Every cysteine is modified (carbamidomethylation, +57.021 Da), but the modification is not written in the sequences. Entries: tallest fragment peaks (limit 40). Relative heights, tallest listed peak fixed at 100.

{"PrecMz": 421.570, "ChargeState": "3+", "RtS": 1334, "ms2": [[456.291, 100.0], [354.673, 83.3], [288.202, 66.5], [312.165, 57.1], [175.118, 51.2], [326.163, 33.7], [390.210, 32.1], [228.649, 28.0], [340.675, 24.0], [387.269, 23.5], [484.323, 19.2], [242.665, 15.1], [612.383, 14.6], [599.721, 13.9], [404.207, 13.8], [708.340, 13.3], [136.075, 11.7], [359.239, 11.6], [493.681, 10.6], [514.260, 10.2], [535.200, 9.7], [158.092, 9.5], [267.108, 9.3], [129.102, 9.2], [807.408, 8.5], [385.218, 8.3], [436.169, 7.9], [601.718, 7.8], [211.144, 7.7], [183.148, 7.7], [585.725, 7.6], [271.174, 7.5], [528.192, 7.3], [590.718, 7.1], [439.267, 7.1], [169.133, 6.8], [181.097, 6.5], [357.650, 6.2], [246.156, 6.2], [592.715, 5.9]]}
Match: LRDEHGVPLAR
Probability correct: 0.99
PTMs: none
Formula: C54H91N19O16
Calculated mass: 1261.6891 Da
Intensity explained: 54%
Bond coverage: 8 of 10
Protein: Small ribosomal subunit protein uS15 (rps15p, A0A060HM48)
Location: 54-64
Protein's organism: Nitrososphaera viennensis
Assigned peaks:
- y1, 175.118
- y2, 246.156
- y3, 359.239
- y4, 456.291
- y4++, 228.649
- y6, 612.383
- b3, 385.218
- b4, 514.260
- b5++, 326.163
- b6, 708.340
- b6++, 354.673
- b7, 807.408
- b7++, 404.207
- y1-NH3, 158.092
- y4-NH3, 439.267
- internal-PL-CO, 183.148
- internal-PL, 211.144
- internal-EH, 267.108

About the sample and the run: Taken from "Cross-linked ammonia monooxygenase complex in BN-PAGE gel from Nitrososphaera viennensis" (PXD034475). Derived from Nitrososphaera viennensis EN76. Sample details: strain: EN76; material: membrane protein complex (ammonia monooxygenase band); treatment: DSSO cross-linking; medium: freshwater medium with ammonium chloride and pyruvate, continuous culture; extract: DDM membrane extract, BN-PAGE band 7. The digest was prepared with trypsin. Peptides were fragmented with HCD and the spectra were recorded on Q Exactive HF.